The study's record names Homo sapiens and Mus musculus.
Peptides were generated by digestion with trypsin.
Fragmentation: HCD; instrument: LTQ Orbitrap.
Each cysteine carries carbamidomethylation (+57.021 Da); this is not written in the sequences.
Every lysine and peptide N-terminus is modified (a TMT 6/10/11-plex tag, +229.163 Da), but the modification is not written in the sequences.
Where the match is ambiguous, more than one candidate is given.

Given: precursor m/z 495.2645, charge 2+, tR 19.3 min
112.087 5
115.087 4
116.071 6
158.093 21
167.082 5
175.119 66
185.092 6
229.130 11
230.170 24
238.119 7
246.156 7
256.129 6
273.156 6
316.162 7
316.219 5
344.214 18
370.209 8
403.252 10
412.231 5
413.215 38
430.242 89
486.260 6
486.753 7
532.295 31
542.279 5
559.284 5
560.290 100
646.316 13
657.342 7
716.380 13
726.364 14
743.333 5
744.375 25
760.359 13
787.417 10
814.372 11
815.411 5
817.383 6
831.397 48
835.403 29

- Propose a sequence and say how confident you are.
  NSEPSAR (99%)

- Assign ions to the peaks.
  - 112.087: R-17 immonium
- 158.093: y1-17
- 167.082: int PS-18
- 175.119: y1
- 185.092: int PS
- 229.130: y2-17
- 230.170: tag ion
- 238.119: int PSA-18
- 246.156: y2
- 256.129: int PSA
- 316.162: y3-17
- 316.219: a1
- 344.214: b1
- 403.252: a2
- 412.231: y4-18
- 413.215: y4-17
- 430.242: y4
- 486.260: precursor-18^2
- 486.753: precursor-17^2
- 532.295: a3
- 542.279: b3-18
- 559.284: y5
- 560.290: b3
- 646.316: y6
- 657.342: b4
- 716.380: a5
- 726.364: b5-18
- 744.375: b5
- 787.417: a6
- 815.411: b6

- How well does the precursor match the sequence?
  theoretical_mz=495.2643; error=+0.4 ppm.

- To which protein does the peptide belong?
  Septin-9 (SEPTIN9, Q9UHD8, Homo sapiens), residues 70 to 76.